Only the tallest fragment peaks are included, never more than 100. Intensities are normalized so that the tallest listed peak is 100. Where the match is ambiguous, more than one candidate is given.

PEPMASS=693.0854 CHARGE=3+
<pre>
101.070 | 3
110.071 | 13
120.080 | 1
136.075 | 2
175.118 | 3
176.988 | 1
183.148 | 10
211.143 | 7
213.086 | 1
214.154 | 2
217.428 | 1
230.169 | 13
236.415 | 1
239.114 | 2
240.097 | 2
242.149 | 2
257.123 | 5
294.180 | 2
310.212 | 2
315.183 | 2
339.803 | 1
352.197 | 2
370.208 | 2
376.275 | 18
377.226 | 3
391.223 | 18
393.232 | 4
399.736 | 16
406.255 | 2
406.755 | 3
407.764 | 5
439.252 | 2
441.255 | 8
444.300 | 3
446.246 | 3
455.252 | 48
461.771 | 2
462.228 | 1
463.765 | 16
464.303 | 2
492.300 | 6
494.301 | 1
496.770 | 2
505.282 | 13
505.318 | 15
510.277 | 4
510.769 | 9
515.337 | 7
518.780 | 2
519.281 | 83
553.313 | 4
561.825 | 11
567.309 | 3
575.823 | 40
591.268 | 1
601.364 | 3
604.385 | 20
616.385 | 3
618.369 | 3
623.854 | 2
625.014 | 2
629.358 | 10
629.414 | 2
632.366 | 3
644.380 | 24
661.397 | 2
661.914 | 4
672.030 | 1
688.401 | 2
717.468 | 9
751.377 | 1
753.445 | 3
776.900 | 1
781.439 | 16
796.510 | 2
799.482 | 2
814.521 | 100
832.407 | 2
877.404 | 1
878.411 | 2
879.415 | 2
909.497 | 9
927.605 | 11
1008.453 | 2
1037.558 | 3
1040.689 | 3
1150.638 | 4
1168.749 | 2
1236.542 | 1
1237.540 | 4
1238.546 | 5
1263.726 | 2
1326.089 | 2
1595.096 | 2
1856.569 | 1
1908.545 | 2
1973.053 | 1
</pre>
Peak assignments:
814.52 → y5
519.28 → b7 2+
455.25 → b6 2+
575.82 → b8 2+
644.38 → b4
604.39 → y3
376.28 → y1
391.22 → b5 2+
781.44 → b5
505.32 → y2
110.07 → Imm-H
230.17 → whole tag
927.61 → y6
183.15 → internal-IP-CO
510.77 → b7-NH3 2+
717.47 → y4
909.50 → b6
211.14 → internal-IP
515.34 → b3
407.76 → y5 2+
257.12 → internal-QQ
510.28 → b7-H2O 2+
1150.64 → b8
753.45 → a5
632.37 → b9 2+
446.25 → b6-H2O 2+
101.07 → Imm-Q
567.31 → b8-NH3 2+
1037.56 → b7
1040.69 → y7
444.30 → b2
616.39 → a4
370.21 → internal-QQL
796.51 → y5-H2O
310.21 → internal-PLV
242.15 → internal-QL
1168.75 → y8
294.18 → y3-NH3 2+
439.25 → internal-PLVE
214.15 → internal-QL-CO
464.30 → y6 2+
623.85 → b9-NH3 2+
1263.73 → b9
Candidates, best first:
1. [TMT6plex]-TLAEHQQLIPLVEK[TMT6plex]: 0.99
Molecular formula: C89[13C]8H163N21[15N]2O26
Theoretical neutral mass: 2076.2349 Da
Error: -0.2 ppm
Explained intensity: 75%
Source protein: Ubiquitin carboxyl-terminal hydrolase (UCHL5, A0ABI7Y4R4)
Location: 314-327
Organism: Felis catus
Stretches of unproven order: T1-L2

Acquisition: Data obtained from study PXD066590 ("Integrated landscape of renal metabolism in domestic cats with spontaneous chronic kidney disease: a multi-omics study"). Sample from Felis catus. Experimental condition: material: kidney cortex. Protease: trypsin. Spectrometer: Orbitrap Fusion Lumos.